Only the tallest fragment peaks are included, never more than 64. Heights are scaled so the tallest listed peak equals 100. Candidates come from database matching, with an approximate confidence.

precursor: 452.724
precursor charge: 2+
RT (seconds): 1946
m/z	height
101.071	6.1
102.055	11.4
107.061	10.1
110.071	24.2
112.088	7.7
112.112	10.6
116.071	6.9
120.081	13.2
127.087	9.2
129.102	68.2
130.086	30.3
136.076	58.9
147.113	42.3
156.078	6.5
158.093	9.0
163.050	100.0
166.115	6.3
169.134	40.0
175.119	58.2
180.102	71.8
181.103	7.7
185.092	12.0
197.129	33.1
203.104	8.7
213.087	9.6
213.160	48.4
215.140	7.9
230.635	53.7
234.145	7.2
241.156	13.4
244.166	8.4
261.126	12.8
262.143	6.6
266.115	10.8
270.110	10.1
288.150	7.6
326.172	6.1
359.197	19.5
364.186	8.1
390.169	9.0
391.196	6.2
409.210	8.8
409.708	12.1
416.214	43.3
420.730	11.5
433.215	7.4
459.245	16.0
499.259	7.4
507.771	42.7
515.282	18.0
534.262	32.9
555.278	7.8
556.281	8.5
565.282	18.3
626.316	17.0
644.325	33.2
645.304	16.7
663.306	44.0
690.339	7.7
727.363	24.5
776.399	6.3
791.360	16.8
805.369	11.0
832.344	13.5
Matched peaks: {"y1": 147.113, "y2": 262.143, "y4": 416.214, "y5": 515.282, "y6": 644.325, "y7": 791.360, "b2": 261.126, "b3": 390.169, "y1-H2O": 129.102, "y1-NH3": 130.086, "y6-H2O": 626.316, "y7-CH4SO": 727.363, "b2-CH4SO": 197.129, "b3-CH4SO": 326.172, "immonium E": 102.055}
Assignment: LM[+15.9949]EVGPDK, 99%
Molecular formula: C38H65N9O14S
Theoretical neutral mass: 903.4372 Da
Explained intensity: 28%
Observed mass: 903.433 Da

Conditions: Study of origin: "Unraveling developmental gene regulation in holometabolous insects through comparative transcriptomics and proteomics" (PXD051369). Sample species: Bombyx mori. Sample conditions: material: whole animal; time: egg, freshly laid (white); stage: egg. Digested with trypsin. Instrument: Orbitrap Exploris 480, HCD.